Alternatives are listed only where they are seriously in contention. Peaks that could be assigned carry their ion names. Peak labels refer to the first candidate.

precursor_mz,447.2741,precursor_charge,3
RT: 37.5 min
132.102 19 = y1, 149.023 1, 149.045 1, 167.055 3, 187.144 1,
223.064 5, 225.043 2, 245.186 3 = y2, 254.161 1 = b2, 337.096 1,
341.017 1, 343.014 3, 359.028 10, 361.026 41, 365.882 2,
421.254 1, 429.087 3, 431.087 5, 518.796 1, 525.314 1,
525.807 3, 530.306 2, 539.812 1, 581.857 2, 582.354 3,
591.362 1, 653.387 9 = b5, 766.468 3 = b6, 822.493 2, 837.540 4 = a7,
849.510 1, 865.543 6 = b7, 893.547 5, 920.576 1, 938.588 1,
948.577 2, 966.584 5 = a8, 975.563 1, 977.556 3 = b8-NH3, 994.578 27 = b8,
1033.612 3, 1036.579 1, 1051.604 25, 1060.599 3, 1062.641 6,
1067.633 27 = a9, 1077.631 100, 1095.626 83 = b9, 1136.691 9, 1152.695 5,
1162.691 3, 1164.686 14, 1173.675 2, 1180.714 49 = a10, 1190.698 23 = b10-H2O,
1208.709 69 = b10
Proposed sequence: RPRKDLVETLL
Match confidence: very high
Next best: none
Modified residues: none | Molecular formula: C59H106N18O17 | Matched intensity: 54% | Backbone bonds with an ion: 7 of 10 | Source protein: DNA-dependent metalloprotease SPRTN (SPRTN, Q9H040) | Residues: 100-110 | Taxon: Homo sapiens | Neutral mass: 1338.800 Da

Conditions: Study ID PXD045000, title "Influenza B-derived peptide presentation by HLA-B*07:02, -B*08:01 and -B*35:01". Sample source (organism): Homo sapiens. Experimental condition: strain: C1R.B*07:02; material: B-lymphoblastoid cells; genotype: transfected with HLA-B*07:02; treatment: uninfected; extract: HLA class I peptides immunopurified with W6/32 antibody; fraction: pool 9. Measurement was carried out with no protease digestion. Which instrument? Q Exactive.